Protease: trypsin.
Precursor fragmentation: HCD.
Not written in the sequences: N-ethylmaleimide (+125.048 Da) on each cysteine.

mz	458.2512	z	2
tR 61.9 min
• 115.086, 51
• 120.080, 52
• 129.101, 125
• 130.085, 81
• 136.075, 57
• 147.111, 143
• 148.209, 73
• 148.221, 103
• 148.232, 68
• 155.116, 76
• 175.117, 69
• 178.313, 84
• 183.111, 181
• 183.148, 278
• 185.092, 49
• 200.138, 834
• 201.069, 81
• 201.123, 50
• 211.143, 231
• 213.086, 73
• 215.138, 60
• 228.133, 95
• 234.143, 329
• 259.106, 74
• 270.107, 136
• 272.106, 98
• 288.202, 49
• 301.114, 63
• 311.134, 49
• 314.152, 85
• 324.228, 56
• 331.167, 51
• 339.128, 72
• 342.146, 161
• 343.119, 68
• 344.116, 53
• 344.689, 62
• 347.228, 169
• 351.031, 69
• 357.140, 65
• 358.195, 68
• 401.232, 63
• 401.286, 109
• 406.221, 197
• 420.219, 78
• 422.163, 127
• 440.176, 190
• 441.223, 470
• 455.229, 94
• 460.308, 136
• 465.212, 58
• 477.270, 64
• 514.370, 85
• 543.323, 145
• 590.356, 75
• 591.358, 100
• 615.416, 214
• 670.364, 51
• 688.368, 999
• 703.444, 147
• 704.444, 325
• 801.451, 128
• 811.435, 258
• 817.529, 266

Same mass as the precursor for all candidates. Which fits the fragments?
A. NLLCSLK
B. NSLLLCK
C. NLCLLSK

The answer is NLCLLSK, option C. Compare the matched b and y ions: 7 for A, 3 for B and 9 for C.

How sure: 98%
Peak identities: y1-H2O at 129.101; y1-NH3 at 130.085; y1 at 147.111; a2 at 200.138; b2 at 228.133; y2 at 234.143; y5++ at 344.689; y3 at 347.228; y6++ at 401.232; int. LCL at 455.229; y4 at 460.308; y5-H2O at 670.364; y5 at 688.368; y6 at 801.451